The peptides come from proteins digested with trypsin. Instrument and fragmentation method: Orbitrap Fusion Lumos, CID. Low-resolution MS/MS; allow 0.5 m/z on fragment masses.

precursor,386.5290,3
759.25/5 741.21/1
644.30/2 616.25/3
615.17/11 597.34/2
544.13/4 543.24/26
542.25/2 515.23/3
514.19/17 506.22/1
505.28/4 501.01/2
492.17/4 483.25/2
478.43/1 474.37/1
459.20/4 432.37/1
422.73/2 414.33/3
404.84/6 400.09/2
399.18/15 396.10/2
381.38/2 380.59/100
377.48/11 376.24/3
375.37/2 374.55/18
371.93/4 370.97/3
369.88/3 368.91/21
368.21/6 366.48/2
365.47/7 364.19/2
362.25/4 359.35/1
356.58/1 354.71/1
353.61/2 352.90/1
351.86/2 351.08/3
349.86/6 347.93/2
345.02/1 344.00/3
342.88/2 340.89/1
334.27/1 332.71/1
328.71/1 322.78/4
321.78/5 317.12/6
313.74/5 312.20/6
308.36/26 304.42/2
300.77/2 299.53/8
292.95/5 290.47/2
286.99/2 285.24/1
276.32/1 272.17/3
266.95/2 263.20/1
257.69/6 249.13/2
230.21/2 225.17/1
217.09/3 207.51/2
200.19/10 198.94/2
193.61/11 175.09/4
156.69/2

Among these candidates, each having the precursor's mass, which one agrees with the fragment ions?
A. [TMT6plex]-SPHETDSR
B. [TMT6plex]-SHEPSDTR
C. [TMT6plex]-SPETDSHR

Candidate C. Series b and y, matched ions: 9 for A, 7 for B and 15 for C.

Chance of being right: 0.99
Identified fragments: y5++ = 308.36; b3 = 543.24; y4 = 514.19; y3 = 399.18; y5 = 615.17; y3++ = 200.19; y5-NH3++ or y5-H2O++ = 299.53; y4++ = 257.69; b1 = 317.12; y2 = 312.20; b5 = 759.25; y1 = 175.09; b7++ = 492.17; b3 13C = 544.13; b2 = 414.33; y5 13C = 616.25; b4 = 644.30; y3 13C = 400.09